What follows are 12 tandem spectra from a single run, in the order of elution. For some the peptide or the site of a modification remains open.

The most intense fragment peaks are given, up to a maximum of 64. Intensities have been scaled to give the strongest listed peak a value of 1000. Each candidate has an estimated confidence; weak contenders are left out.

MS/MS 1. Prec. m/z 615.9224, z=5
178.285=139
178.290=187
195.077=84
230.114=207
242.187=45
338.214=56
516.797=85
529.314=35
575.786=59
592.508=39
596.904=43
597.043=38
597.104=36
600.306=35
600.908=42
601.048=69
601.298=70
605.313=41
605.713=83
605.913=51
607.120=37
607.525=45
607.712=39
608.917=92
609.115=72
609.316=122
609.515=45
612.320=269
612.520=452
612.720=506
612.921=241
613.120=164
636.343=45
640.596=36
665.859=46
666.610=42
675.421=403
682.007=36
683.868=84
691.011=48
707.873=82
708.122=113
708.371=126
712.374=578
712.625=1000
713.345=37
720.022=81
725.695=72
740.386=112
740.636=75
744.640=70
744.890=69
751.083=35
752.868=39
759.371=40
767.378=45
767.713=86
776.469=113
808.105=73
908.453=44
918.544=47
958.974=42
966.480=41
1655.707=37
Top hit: unknown

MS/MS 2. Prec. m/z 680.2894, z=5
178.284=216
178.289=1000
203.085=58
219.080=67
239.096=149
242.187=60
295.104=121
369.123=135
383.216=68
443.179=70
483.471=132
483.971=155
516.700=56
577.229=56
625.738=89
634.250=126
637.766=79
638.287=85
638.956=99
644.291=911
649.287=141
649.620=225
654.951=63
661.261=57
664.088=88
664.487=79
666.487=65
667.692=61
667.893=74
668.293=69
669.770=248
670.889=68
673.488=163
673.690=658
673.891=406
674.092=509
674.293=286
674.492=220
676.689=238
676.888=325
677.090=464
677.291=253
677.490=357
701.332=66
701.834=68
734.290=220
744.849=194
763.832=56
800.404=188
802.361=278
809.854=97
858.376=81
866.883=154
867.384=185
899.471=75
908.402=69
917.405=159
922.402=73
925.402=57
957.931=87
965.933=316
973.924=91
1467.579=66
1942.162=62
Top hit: M(ox)AEENKW(diox)TDNAEPTEDSSDYHVTTSQHAR (doubtful)
Peak annotations: 383.22 y3, 800.40 y7, 899.47 y8, 701.33 y12²⁺, 744.85 y13²⁺, 802.36 y14²⁺, 866.88 y15²⁺, 917.41 y16²⁺, 965.93 y17²⁺, 644.29 y17³⁺, 219.08 b2, 577.23 b9²⁺, 634.25 b10²⁺, 669.77 b11²⁺, 1467.58 b12, 734.29 b12²⁺, 858.38 y15-NH3²⁺, 908.40 y16-H2O²⁺, 625.74 b10-NH3²⁺, 661.26 b11-NH3²⁺, 676.69 parent-H2O⁵⁺, 676.89 parent-NH3⁵⁺, 443.18 PTED internal, 677.09 parent-NH3⁵⁺ iso1, 677.29 parent-NH3⁵⁺ iso2, 677.49 parent-NH3⁵⁺ iso3, 701.83 y12²⁺ iso1, 867.38 y15²⁺ iso1

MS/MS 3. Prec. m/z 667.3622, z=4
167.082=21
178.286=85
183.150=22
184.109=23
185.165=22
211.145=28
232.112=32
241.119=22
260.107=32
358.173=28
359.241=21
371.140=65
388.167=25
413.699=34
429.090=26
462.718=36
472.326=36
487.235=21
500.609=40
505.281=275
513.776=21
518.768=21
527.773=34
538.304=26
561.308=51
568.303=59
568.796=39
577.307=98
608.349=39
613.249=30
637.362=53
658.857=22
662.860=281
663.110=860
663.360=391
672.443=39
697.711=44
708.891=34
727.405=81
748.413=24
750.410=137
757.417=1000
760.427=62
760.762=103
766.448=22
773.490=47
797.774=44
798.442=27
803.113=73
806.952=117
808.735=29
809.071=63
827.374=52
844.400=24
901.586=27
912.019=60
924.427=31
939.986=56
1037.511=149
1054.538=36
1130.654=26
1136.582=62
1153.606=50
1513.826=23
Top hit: QMQVGGKDPLVPE(me)E(me)NDKTTVIALR (fairly confident)
Chemical formula: C115H196N32O38S
Mass error: +3.3 ppm
Bonds covered: 14 of 23
Peak annotations: 359.24 y3, 472.33 y4, 672.44 y6, 773.49 y7, 901.59 y8, 1130.65 y10, 637.36 y11²⁺, 708.89 y12²⁺, 1513.83 y13, 757.42 y13²⁺, 505.28 y13³⁺, 806.95 y14²⁺, 538.30 y14³⁺, 912.02 y16²⁺, 608.35 y16³⁺, 727.41 y20³⁺, 760.43 y21³⁺, 803.11 y22³⁺, 260.11 b2, 388.17 b3, 487.24 b4, 844.40 b8, 1054.54 b10, 527.77 b10²⁺, 1153.61 b11, 577.31 b11²⁺, 748.41 y13-H2O²⁺, 798.44 y14-NH3²⁺, 371.14 b3-NH3, 827.37 b8-NH3, 413.70 b8-H2O²⁺, 924.43 b9-NH3, 462.72 b9-NH3²⁺, 1037.51 b10-NH3, 518.77 b10-H2O²⁺, 1136.58 b11-NH3, 568.30 b11-H2O²⁺, 568.80 b11-NH3²⁺, 232.11 a2, 662.86 parent-H2O⁴⁺, 663.11 parent-NH3⁴⁺, 183.15 PL-CO internal, 211.15 PL internal, 241.12 PE(me) internal, 358.17 NDK internal, 613.25 PE(me)E(me)ND internal, 663.36 parent-NH3⁴⁺ iso1, 760.76 y21³⁺ iso1

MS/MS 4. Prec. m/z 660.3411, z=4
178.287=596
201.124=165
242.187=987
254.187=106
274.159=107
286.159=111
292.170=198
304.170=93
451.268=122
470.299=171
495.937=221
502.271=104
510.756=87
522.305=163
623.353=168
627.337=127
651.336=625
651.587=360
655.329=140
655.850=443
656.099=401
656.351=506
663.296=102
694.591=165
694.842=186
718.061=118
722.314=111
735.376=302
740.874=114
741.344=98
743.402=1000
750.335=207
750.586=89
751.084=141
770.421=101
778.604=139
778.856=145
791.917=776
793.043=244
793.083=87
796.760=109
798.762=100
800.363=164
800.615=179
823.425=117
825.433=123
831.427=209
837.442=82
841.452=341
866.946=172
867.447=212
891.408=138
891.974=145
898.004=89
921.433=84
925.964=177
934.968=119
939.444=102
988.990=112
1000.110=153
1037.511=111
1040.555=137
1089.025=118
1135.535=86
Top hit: EDLDKGTPTVISRPESE(me)FTAIYR (doubtful); alternatively EDLDKGTPTVISRPE(me)SEFTAIYR (doubtful); alternatively EDLDKGTPTVISR(me)PESEFTAIYR (doubtful)
The site of the modification is ambiguous.
Peak annotations for the leading candidate: 451.27 y3, 522.31 y4, 623.35 y5, 770.42 y6, 735.38 y12²⁺, 791.92 y13²⁺, 841.45 y14²⁺, 891.97 y15²⁺, 627.34 y16³⁺, 798.76 y21³⁺, 934.97 b17²⁺, 741.34 b7-H2O, 939.44 b9-H2O, 925.96 b17-H2O²⁺

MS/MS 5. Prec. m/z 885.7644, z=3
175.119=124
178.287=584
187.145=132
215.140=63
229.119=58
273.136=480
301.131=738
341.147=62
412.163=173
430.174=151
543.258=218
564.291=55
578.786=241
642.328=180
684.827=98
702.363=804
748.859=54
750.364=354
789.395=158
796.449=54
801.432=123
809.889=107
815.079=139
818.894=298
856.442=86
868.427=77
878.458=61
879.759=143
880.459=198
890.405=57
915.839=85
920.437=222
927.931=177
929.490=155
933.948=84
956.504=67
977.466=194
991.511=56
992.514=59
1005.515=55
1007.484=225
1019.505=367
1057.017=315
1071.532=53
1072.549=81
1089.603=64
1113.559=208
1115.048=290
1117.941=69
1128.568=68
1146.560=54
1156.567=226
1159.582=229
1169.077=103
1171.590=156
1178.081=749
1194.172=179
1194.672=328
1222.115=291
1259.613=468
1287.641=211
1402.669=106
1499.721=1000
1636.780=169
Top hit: HYEIVFMVHPDQSE(me)QVPGMIER (fairly confident)
Chemical formula: C118H179N31O35S2
Mass error: +3.5 ppm
Bonds covered: 17 of 21
Peak annotations: 175.12 y1, 702.36 y6, 801.43 y7, 929.49 y8, 1072.55 y9, 1159.58 y10, 1287.64 y11, 1402.67 y12, 1499.72 y13, 750.36 y13²⁺, 1636.78 y14, 818.89 y14²⁺, 868.43 y15²⁺, 933.95 y16²⁺, 1007.48 y17²⁺, 1057.02 y18²⁺, 1113.56 y19²⁺, 1178.08 y20²⁺, 1259.61 y21²⁺, 301.13 b2, 430.17 b3, 543.26 b4, 642.33 b5, 789.40 b6, 920.44 b7, 1019.51 b8, 1156.57 b9, 578.79 b9²⁺, 684.83 b11²⁺, 748.86 b12²⁺, 927.93 b15²⁺, 977.47 b16²⁺, 809.89 y14-H2O²⁺, 1169.08 y20-H2O²⁺, 412.16 b3-H2O, 273.14 a2, 991.51 a8, 1128.57 a9, 879.76 parent-H2O³⁺, 341.15 PDQ internal, 992.51 a8 iso1

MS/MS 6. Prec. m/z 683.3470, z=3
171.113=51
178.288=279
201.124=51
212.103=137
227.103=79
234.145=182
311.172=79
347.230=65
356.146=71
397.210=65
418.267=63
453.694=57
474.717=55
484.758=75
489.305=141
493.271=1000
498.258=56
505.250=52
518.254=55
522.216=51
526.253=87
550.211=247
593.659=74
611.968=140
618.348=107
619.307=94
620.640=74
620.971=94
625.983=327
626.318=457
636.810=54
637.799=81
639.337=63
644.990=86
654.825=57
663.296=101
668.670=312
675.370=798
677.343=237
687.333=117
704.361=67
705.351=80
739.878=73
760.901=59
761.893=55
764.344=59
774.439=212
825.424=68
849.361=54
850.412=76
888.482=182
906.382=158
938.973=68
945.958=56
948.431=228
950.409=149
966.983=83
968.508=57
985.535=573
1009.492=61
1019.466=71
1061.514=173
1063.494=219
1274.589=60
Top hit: LGPEEITADIPNVGEAALSK and an aluminium ion in place of three protons (+23.958 Da), position not fixed by the fragments (fairly confident)
Peak annotations: 234.15 y2, 347.23 y3, 418.27 y4, 489.31 y5, 618.35 y6, 675.37 y7, 774.44 y8, 888.48 y9, 985.54 y10, 493.27 y10²⁺, 619.31 y12²⁺, 654.83 y13²⁺, 705.35 y14²⁺, 761.89 y15²⁺, 171.11 b2, 397.21 b4, 526.25 b5, 639.34 b6, 950.41 b9, 1063.49 b10, 1274.59 b12, 201.12 y4-NH3²⁺, 968.51 y10-NH3, 484.76 y10-NH3²⁺, 498.26 a5, 677.34 parent-H2O³⁺, 212.10 PN internal, 227.10 PE internal, 311.17 PNV internal, 356.15 PEE internal

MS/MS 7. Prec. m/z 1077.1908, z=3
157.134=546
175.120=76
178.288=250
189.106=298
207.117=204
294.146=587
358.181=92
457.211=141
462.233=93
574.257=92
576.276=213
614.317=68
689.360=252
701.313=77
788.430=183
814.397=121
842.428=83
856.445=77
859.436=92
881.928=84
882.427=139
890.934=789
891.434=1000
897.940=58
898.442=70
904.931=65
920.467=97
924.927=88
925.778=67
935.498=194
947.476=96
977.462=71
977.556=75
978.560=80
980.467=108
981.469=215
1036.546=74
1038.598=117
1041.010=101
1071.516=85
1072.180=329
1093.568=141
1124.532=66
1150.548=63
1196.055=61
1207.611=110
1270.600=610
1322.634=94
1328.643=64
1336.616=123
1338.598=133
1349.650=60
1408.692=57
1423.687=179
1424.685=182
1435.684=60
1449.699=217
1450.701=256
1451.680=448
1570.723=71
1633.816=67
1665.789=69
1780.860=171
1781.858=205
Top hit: DIKEQE(me)VYMGEIPLM(ox)TDNGTFVINGTER (leaning)
Peak annotations: 175.12 y1, 462.23 y4, 576.28 y5, 689.36 y6, 788.43 y7, 935.50 y8, 1036.55 y9, 1093.57 y10, 1207.61 y11, 1322.63 y12, 1423.69 y13, 1570.72 y14, 1780.86 y16, 890.93 y16²⁺, 947.48 y17²⁺, 614.32 b5, 856.45 b7, 1150.55 b9, 1336.62 b11, 1449.70 b12, 1665.79 y15-H2O, 881.93 y16-H2O²⁺, 882.43 y16-NH3²⁺, 1071.52 parent-NH3³⁺, 358.18 PLM(ox) internal, 574.26 PLM(ox)TD internal, 891.43 y16²⁺ iso1, 1424.69 y13 iso1, 1450.70 b12 iso1, 1781.86 y16 iso1

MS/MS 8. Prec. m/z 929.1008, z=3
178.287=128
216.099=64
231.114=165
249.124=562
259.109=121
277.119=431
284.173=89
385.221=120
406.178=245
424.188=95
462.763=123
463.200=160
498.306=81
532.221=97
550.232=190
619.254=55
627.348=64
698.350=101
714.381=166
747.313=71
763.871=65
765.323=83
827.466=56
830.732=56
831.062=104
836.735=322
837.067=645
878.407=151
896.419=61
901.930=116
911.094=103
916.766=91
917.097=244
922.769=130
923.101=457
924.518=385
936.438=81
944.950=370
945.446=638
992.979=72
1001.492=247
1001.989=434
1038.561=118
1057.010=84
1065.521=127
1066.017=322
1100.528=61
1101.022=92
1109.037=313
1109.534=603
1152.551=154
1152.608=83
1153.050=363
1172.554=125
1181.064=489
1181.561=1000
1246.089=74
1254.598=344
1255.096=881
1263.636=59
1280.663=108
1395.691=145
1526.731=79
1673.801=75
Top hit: EFFGSSQLSQ(deam)FMDQNNPLSEITHK (leaning); alternatively EFFGSSQLSQFMDQNNPLSEITHK as its M+1 isotope (doubtful)
A deamidated peptide is hard to tell from a heavier isotope of the unmodified one.
Peak annotations for the leading candidate: 284.17 y2, 385.22 y3, 498.31 y4, 627.35 y5, 714.38 y6, 827.47 y7, 924.52 y8, 462.76 y8²⁺, 1038.56 y9, 1152.61 y10, 1280.66 y11, 1395.69 y12, 698.35 y12²⁺, 1526.73 y13, 763.87 y13²⁺, 1673.80 y14, 901.93 y15²⁺, 945.45 y16²⁺, 1001.99 y17²⁺, 1066.02 y18²⁺, 1109.53 y19²⁺, 1153.05 y20²⁺, 1181.56 y21²⁺, 1255.10 y22²⁺, 837.07 y22³⁺, 277.12 b2, 424.19 b3, 896.42 b8, 1263.64 y11-NH3, 936.44 y16-H2O²⁺, 992.98 y17-H2O²⁺, 1057.01 y18-H2O²⁺, 1100.53 y19-H2O²⁺, 1101.02 y19-NH3²⁺, 1172.55 y21-H2O²⁺, 1246.09 y22-H2O²⁺, 259.11 b2-H2O, 406.18 b3-H2O, 463.20 b4-H2O, 550.23 b5-H2O, 765.32 b7-H2O, 878.41 b8-H2O, 249.12 a2, 923.10 parent-H2O³⁺, 216.10 SQ internal

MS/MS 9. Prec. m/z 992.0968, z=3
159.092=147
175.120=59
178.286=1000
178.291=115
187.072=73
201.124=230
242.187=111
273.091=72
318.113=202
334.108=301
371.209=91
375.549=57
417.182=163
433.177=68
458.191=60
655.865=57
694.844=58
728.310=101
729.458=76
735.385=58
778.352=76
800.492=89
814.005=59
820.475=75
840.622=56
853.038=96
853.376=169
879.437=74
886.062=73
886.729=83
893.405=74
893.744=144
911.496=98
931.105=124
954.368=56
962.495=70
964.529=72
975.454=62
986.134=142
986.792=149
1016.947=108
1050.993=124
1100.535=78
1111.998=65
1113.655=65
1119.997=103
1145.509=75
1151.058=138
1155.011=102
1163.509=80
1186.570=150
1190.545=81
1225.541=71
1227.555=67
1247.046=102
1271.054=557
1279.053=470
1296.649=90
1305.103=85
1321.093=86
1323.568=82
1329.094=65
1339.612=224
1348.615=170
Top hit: DAMVPMGGLLC(cam)M(ox)KDDSFFDVYTEC(cam)R as its M+1 isotope (tentative); alternatively DAMVPM(ox)GGLLC(cam)MKDDSFFDVYTEC(cam)R as its M+1 isotope (doubtful); alternatively DAM(ox)VPMGGLLC(cam)MKDDSFFDVYTEC(cam)R as its M+1 isotope (doubtful)
The site of the modification is ambiguous.
Peak annotations for the leading candidate: 175.12 y1, 728.31 y5, 1323.57 y10, 1279.05 y21²⁺, 886.06 y22³⁺, 187.07 b2, 318.11 b3, 417.18 b4, 1145.51 b11, 1247.05 y21-CH4SO²⁺

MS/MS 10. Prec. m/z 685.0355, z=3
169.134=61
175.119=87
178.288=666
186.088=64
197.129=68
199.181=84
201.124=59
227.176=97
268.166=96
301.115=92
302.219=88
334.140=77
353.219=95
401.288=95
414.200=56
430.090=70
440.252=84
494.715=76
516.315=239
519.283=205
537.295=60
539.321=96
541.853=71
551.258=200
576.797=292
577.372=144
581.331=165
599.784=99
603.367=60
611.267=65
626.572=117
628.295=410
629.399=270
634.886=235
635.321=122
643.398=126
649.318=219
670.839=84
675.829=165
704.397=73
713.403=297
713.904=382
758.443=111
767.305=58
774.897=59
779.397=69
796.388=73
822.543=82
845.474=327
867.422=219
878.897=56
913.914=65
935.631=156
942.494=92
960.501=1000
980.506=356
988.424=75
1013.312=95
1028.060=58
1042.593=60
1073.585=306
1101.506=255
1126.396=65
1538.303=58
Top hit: ANDIDVPAALIDSEIDVLR(me) (tentative); alternatively ANDIDVPAALIDSEID(me)VLR (doubtful)
The site of the modification is ambiguous.
Peak annotations for the leading candidate: 302.22 y2, 401.29 y3, 516.32 y4, 629.40 y5, 758.44 y6, 845.47 y7, 960.50 y8, 1073.59 y9, 537.30 y9²⁺, 713.40 y13²⁺, 186.09 b2, 301.12 b3, 414.20 b4, 628.30 b6, 796.39 b8, 867.42 b9, 980.51 b10, 942.49 y8-H2O, 704.40 y13-H2O²⁺, 611.27 b6-NH3, 169.13 VP-CO internal, 197.13 VP internal, 199.18 LI-CO internal, 227.18 LI internal, 268.17 VPA internal, 353.22 PAAL internal, 581.33 PAALID internal, 713.90 y13²⁺ iso1

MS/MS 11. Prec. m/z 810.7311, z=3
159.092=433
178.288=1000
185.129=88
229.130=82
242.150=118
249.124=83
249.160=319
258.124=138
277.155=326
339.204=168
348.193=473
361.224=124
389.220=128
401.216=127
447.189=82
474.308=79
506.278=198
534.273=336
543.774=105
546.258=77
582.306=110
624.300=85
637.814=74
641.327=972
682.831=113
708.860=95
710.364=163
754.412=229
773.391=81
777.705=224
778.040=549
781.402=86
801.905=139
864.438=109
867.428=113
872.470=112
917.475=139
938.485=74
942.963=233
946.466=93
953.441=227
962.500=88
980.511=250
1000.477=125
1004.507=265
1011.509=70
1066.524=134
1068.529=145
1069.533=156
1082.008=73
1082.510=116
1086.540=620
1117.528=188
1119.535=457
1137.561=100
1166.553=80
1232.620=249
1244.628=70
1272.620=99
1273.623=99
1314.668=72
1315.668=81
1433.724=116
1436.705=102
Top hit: VPAYDPE(me)AVAEHAIGMMMTLNR (doubtful); alternatively VPAYDPEAVAE(me)HAIGMMMTLNR (doubtful)
The site of the modification is ambiguous.
Peak annotations for the leading candidate: 953.44 y8, 1066.52 y9, 1137.56 y10, 637.81 y11²⁺, 942.96 y17²⁺, 1000.48 y18²⁺, 1082.01 y19²⁺, 1117.53 y20²⁺, 777.71 y21³⁺, 546.26 b5, 682.83 b13²⁺, 778.04 y21³⁺ iso1, 1082.51 y19²⁺ iso1

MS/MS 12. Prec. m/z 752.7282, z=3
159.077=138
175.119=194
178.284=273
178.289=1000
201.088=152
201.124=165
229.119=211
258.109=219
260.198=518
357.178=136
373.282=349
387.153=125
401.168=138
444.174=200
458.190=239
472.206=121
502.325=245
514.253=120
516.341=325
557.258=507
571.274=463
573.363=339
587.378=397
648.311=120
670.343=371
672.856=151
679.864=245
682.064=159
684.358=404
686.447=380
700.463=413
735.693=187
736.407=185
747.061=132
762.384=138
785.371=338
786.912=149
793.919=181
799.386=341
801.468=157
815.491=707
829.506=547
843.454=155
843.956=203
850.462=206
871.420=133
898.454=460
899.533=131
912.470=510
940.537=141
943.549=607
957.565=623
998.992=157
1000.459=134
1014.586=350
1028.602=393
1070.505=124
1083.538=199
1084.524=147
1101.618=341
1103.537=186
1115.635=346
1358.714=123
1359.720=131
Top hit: no reliable match

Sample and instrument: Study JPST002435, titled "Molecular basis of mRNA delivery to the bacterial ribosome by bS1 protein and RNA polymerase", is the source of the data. Sample source (organism): Escherichia coli. The sample: fraction: peptide SEC fraction 7. Digest: trypsin. Spectra from Orbitrap Fusion Lumos, fragmentation method HCD.